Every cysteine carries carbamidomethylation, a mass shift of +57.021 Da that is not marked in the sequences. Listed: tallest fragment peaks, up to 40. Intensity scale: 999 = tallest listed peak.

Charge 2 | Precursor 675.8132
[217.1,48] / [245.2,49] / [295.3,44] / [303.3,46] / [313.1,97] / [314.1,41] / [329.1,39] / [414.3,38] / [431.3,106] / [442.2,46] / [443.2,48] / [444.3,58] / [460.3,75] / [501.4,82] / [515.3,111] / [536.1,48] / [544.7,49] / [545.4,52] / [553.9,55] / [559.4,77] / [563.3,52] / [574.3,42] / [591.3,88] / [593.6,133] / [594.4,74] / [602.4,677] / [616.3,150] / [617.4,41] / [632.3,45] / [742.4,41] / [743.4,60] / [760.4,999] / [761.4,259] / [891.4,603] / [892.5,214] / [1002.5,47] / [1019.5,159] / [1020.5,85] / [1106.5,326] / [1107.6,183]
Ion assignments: 303.3 [y2 +QR]; 431.3 [y3 +Q]; 559.4 [y4 +Q]; 616.3 [y5 +G]; 760.4 [y7 +SG]; 891.4 [y8 +M]; 1019.5 [y9 +Q]; 1106.5 [y10 +S]; 553.9 [y10 2+]; 602.4 [y11 2+ +P]; 245.2 [b2 +FP]; 460.3 [b4 +SQ]; 591.3 [b5 +M]; 414.3 [y3-NH3]; 742.4 [y7-H2O]; 743.4 [y7-NH3]; 1002.5 [y9-NH3]; 501.4 [y9-H2O 2+]; 593.6 [y11-H2O 2+]; 442.2 [b4-H2O]; 443.2 [b4-NH3]; 574.3 [b5-NH3]; 217.1 [a2]; 563.3 [a5]; 617.4 [y5 M+1]; 761.4 [y7 M+1]; 892.5 [y8 M+1]; 1020.5 [y9 M+1]; 1107.6 [y10 M+1]
Proposed sequence: FPSQMSGGQQQR [99%]
Modified residues: none; Elemental formula: C55H87N19O19S; Theoretical neutral mass: 1349.6146 Da; Explained intensity: 88%; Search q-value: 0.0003; Source protein: ABC transporter domain-containing protein (mhp451, Q600K4); Residues: 86-97; Protein's organism: Mesomycoplasma hyopneumoniae; Measured neutral mass: 1349.612 Da; Residues whose order the peaks leave open: S6-G7, Q11-R12

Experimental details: The study covers Mesomycoplasma hyopneumoniae 232 and Mycoplasma feriruminatoris. Experimental condition: strain: 232; material: cells; medium: Hayflick medium without glucose with 0.5% sodium pyruvate; time: 48 h growth. The sample was digested using trypsin. The instrument was LTQ Orbitrap Velos, and the fragmentation method was CID. The fragment scans are low resolution (about ±0.5 m/z).